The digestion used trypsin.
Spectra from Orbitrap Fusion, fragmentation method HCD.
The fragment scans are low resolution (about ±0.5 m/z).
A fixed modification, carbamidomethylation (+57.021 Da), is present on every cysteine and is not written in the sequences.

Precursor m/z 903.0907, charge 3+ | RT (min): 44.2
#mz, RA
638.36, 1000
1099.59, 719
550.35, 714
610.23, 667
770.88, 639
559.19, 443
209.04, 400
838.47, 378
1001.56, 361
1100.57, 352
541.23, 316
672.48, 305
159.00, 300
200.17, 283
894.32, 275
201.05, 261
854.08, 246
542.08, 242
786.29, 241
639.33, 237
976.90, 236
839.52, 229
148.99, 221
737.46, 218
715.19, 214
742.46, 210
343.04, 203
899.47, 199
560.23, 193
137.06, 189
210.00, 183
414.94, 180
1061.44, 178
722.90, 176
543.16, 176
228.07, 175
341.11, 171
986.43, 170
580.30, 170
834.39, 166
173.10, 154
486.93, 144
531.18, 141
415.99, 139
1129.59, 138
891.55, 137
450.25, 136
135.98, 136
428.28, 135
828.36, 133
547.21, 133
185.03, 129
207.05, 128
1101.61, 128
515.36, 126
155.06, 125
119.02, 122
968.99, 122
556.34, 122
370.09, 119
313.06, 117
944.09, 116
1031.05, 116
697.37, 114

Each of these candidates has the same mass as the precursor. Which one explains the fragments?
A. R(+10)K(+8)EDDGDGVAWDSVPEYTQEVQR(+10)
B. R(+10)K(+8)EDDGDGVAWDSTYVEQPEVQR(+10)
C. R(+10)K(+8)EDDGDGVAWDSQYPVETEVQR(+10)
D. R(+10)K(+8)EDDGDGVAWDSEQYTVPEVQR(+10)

Result: D, R(+10)K(+8)EDDGDGVAWDSEQYTVPEVQR(+10). Count the b and y ions that match: 12 for A, 10 for B, 10 for C and 16 for D.

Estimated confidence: 0.99
Identified fragments:
- imm(Y), 135.98
- imm(W), 159.00
- y1, 185.03
- y2, 313.06
- b10^2, 531.18
- y4, 541.23
- b4, 547.21
- y5, 638.36
- y5 M+1, 639.33
- y6, 737.46
- b7, 834.39
- y7, 838.47
- y7 M+1, 839.52
- b15^2, 854.08
- b17-H2O^2, 976.90
- y8, 1001.56
- b10, 1061.44
- y9, 1129.59